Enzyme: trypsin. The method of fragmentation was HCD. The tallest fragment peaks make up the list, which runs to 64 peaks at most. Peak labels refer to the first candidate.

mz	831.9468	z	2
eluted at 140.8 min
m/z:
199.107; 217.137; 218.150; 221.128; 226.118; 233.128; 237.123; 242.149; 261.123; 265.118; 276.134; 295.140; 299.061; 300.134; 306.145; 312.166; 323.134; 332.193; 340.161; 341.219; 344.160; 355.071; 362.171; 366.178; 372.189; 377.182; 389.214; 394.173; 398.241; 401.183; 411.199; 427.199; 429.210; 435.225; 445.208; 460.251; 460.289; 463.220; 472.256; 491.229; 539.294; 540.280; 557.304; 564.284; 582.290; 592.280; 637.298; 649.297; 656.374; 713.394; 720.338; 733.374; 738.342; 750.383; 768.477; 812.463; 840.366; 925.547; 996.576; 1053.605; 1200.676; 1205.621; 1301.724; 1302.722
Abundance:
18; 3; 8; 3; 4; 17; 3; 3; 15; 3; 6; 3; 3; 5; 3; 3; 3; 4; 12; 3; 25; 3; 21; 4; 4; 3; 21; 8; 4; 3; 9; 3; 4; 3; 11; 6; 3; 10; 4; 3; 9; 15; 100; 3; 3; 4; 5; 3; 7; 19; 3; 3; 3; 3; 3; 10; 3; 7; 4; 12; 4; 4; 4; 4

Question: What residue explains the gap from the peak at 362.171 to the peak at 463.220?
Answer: Between the peaks lies a gap of 101.049, matching threonine (T), for which the residue mass is 101.048.

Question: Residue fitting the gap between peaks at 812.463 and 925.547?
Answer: For a gap of 113.084, the match is leucine or isoleucine (L/I), with residue mass 113.084.

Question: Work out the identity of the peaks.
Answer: {"y2 +AK": 218.15, "y3 +N": 332.19, "y4 +G": 389.21, "y5 +A": 460.25, "y6 +P": 557.30, "y7 +V": 656.37, "y8 +G": 713.39, "y9 +V": 812.46, "y10 +L": 925.55, "y11 +A": 996.58, "y12 +G": 1053.61, "y13 +F": 1200.68, "y14 +T": 1301.72, "b2 +TP": 199.11, "b3 +Y": 362.17, "b4 +T": 463.22, "b7 +FGA": 738.34, "y4-NH3": 372.19, "y6-NH3": 540.28, "b3-H2O": 344.16, "b4-H2O": 445.21, "b5-H2O": 592.28, "b6-H2O": 649.30, "b7-H2O": 720.34, "a4": 435.23, "internal PAG": 226.12, "internal PY-CO": 233.13, "internal YT-CO": 237.12, "internal GAL": 242.15, "internal PY": 261.12, "internal YT": 265.12, "internal FGA": 276.13, "internal TFG": 306.15, "internal PAGN": 340.16, "internal GALV": 341.22, "internal TFGA": 377.18, "internal PAGNA": 411.20, "internal PYTFGA": 637.30, "y14 M+1": 1302.72}

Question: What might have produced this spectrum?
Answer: TPYTFGALVGVPAGNAK
ID confidence: 0.99